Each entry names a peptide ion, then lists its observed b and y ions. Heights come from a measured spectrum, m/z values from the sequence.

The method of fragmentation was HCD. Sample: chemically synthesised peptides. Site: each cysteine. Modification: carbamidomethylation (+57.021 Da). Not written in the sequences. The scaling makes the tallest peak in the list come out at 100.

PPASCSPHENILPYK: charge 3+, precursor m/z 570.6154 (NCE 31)
147.113 55 y1
195.113 5 b2
266.150 4 b3
310.176 14 y2
407.229 94 y3
417.682 23 b8(2+)
482.203 18 b9(2+)
507.274 5 y8(2+)
513.213 4 b5
520.313 12 y4
539.225 85 b10(2+)
555.801 11 y9(2+)
595.767 100 b11(2+)
600.245 5 b6
652.309 50 b12(2+)
679.332 10 y11(2+)
722.848 20 y12(2+)
747.440 6 y6
758.367 28 y13(2+)
806.893 64 y14(2+)
876.483 12 y7
1110.594 8 y9

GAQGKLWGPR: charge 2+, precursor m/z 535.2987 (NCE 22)
129.066 14 b2
175.119 4 y1
257.124 29 b3
272.172 11 y2
314.146 22 b4
329.193 52 y3
407.240 7 y7(2+)
442.241 23 b5
471.269 100 y8(2+)
506.788 24 y9(2+)
515.273 58 y4
555.325 36 b6
628.357 70 y5
741.404 30 b7
756.452 15 y6
798.426 6 b8
813.473 75 y7
941.532 10 y8

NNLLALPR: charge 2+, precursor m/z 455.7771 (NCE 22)
175.119 1 y1
229.093 51 b2
272.172 13 y2
285.192 1 y5(2+)
341.734 2 y6(2+)
342.177 49 b3
385.256 20 y3
398.756 2 y7(2+)
456.293 100 y4
526.298 5 b5
569.377 76 y5
639.382 1 b6
682.461 31 y6
796.504 2 y7

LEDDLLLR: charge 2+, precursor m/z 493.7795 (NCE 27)
175.119 6 y1
243.134 36 b2
288.203 6 y2
358.161 5 b3
401.287 11 y3
473.188 4 b4
514.371 11 y4
586.272 2 b5
629.398 13 y5
699.356 1 b6
744.425 100 y6
873.468 37 y7

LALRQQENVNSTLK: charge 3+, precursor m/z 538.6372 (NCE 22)
147.113 2 y1
185.128 25 b2
227.660 1 b4(2+)
260.197 1 y2
291.690 1 b5(2+)
298.213 1 b3
331.198 1 y6(2+)
355.719 7 b6(2+)
361.245 1 y3
388.219 2 y7(2+)
420.240 14 b7(2+)
448.277 3 y4
452.740 1 y8(2+)
454.314 2 b4
477.262 17 b8(2+)
516.770 1 y9(2+)
526.796 8 b9(2+)
562.320 22 y5
580.799 1 y10(2+)
582.372 2 b5
583.817 1 b10(2+)
627.333 1 b11(2+)
658.849 12 y11(2+)
661.388 11 y6
710.431 4 b6
715.392 100 y12(2+)
734.399 1 b13(2+)
750.910 46 y13(2+)
775.431 17 y7
839.473 3 b7
904.473 6 y8
953.516 3 b8
1032.532 1 y9

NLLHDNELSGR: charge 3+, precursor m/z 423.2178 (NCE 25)
160.090 3 y3(2+)
175.119 4 y1
216.632 4 y4(2+)
228.134 8 b2
232.140 10 y2
297.156 1 b5(2+)
319.172 100 y3
341.218 1 b3
354.177 1 b6(2+)
418.698 3 b7(2+)
432.257 33 y4
464.218 31 y8(2+)
478.277 1 b4
520.760 54 y9(2+)
561.299 4 y5
577.302 11 y10(2+)
593.304 1 b5
675.342 5 y6
707.347 3 b6
790.369 16 y7
836.390 12 b7
927.428 1 y8
949.474 1 b8

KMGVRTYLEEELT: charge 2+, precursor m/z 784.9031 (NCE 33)
120.066 91 y1
233.150 36 y2
539.789 44 b9(2+)
604.311 73 b10(2+)
655.335 22 y11(2+)
668.832 100 b11(2+)
949.529 27 b8
1078.571 43 b9
1207.614 39 b10
1336.657 51 b11